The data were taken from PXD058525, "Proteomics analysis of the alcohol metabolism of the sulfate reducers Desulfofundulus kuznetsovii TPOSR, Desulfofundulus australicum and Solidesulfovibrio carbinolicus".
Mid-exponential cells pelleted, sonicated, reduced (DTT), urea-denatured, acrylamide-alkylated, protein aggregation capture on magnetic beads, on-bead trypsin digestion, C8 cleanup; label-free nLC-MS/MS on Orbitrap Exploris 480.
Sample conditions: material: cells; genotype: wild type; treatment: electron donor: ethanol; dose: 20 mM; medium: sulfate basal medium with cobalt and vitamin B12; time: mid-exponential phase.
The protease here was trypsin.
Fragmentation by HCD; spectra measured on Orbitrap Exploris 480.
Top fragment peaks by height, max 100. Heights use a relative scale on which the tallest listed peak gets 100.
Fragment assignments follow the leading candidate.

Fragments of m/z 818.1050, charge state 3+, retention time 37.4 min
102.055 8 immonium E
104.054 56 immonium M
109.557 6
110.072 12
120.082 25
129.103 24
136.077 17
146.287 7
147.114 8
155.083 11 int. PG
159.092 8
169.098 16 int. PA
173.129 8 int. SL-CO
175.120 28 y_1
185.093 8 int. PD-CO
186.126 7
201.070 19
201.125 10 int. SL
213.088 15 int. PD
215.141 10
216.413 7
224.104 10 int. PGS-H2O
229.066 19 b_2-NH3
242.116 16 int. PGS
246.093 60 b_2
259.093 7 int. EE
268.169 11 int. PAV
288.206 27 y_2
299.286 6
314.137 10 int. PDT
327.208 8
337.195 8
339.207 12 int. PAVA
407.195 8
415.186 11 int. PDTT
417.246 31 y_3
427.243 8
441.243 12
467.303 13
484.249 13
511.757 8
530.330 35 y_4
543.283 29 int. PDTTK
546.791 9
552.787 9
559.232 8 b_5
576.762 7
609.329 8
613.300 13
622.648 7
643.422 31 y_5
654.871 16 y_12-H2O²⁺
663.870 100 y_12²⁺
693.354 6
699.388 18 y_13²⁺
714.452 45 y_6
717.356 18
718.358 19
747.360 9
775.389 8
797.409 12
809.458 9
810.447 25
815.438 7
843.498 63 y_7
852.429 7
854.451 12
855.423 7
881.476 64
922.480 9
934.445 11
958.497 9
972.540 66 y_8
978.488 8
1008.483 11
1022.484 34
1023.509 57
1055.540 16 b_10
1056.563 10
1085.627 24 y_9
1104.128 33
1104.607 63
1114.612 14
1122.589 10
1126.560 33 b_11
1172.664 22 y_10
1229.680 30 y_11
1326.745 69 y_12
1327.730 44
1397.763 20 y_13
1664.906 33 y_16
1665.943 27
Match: MNPDTTKPAVAPGSLEEALLEIR
Probability correct: 0.99
PTMs: none; Chemical formula: C106H178N28O36S; Calculated monoisotopic mass: 2451.2679 Da; Precursor mass error: +10.3 ppm; Backbone bonds with an ion: 16 of 22; Order not fixed by the main ion series: M1-N2, P3-T5, T6-K7, P8-V10